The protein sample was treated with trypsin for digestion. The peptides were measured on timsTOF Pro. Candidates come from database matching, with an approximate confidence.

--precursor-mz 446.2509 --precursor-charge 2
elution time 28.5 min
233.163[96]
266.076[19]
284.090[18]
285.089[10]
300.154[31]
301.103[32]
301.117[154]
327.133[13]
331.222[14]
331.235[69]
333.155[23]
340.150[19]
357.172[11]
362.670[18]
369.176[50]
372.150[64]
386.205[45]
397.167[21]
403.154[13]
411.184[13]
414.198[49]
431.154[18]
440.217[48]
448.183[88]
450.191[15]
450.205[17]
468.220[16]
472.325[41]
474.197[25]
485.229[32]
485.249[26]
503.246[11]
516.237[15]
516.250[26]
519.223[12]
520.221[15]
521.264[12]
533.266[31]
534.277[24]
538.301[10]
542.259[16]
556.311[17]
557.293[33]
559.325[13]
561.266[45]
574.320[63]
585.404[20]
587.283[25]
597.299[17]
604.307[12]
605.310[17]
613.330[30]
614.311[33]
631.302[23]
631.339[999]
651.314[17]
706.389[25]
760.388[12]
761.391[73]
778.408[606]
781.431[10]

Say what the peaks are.
233.16: a2 | 300.15: internal DLA | 301.12: internal GQD | 331.24: y3 | 333.16: internal FGQ | 414.20: internal GQDL | 448.18: internal FGQD | 556.31: y5-H2O | 557.29: y5-NH3 | 561.27: b5 | 574.32: y5 | 613.33: y6-H2O | 614.31: y6-NH3 | 631.34: y6 | 778.41: y7

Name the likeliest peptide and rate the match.
LFGQDLAK, very strong

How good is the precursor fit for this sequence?
Calculated m/z 446.2504 implies an error of +1.2 ppm.

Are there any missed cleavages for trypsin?
No.

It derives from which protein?
ABC transporter ATP-binding protein (CCNA_01835, A0A0H3CAF2), residues 73 to 80.